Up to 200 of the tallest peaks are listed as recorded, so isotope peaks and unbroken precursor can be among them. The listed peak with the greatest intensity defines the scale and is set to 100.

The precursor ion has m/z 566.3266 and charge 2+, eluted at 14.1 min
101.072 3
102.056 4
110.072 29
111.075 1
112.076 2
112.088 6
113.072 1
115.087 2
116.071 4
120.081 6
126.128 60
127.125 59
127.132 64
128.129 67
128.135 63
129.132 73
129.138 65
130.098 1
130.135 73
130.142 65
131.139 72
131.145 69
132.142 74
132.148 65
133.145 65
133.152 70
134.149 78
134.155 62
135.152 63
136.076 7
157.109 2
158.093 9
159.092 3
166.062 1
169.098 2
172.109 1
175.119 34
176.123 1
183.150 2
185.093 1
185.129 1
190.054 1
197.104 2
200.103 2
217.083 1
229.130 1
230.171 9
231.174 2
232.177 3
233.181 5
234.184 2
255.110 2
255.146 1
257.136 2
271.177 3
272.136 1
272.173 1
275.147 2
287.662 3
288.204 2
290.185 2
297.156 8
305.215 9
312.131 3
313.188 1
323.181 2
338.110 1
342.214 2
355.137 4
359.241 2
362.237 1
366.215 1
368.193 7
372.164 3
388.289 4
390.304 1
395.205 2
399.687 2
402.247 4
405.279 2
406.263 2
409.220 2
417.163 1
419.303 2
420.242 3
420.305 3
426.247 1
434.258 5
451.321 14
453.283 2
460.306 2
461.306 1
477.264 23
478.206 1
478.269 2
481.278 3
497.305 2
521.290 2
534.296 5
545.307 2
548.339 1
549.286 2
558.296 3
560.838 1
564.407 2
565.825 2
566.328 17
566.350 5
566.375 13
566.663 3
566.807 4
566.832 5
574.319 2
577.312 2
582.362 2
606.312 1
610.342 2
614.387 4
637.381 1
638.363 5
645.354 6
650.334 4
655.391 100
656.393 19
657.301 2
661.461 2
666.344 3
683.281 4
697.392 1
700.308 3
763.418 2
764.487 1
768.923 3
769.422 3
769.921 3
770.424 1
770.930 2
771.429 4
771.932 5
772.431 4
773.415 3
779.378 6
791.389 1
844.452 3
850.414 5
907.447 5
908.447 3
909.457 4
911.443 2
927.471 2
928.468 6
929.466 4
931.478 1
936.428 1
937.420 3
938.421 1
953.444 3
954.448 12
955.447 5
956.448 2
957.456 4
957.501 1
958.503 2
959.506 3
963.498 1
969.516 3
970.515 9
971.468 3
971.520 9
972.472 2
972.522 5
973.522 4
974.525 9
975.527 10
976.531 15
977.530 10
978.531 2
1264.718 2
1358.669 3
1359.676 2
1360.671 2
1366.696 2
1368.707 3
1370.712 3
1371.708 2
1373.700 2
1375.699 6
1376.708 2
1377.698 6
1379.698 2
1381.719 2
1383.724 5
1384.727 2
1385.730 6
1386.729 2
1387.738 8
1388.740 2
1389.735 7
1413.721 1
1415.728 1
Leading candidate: [TMTpro]-GDPAQALR
Chance of being right: 0.99
Lower-ranked matches: nothing close
Mods: a TMTpro tag on the N-terminus
Mass error: +1.6 ppm
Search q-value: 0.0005
Protein: Transmembrane protein 102 (Tmem102, Q3UPR7)
Organism: Mus musculus
Observed mass: 1130.639 Da
Peak identities: 655.391 y6, 134.149 reporter ion, 132.142 reporter ion, 130.135 reporter ion, 129.132 reporter ion, 131.139 reporter ion, 133.152 reporter ion, 131.145 reporter ion, 128.129 reporter ion, 129.138 reporter ion, 133.145 reporter ion, 130.142 reporter ion, 132.148 reporter ion, 127.132 reporter ion, 135.152 reporter ion, 128.135 reporter ion, 134.155 reporter ion, 126.128 reporter ion, 127.125 reporter ion, 175.119 y1, 477.264 b2, 656.393 y6+i, 566.328 parent²⁺, 305.215 tag ion, 158.093 y1-NH3, 297.156 internal PAQ, 368.193 internal PAQA, 645.354 b4, 112.088 R-NH3 immonium, 638.363 y6-NH3, 101.072 Q immonium, 271.177 y2-NH3, 773.415 b5, 844.452 b6, 481.278 internal PAQAL, 359.241 y3, 288.204 y2, 157.109 y1-H2O, 478.269 b2+i, 342.214 y3-NH3, 574.319 b3, 176.123 y1+i, 313.188 internal QAL, 362.237 b1

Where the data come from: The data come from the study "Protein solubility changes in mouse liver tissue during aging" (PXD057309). The sample is from Mus musculus. Peptides were generated by digestion with trypsin. Run on Orbitrap Exploris 480, fragmented with HCD.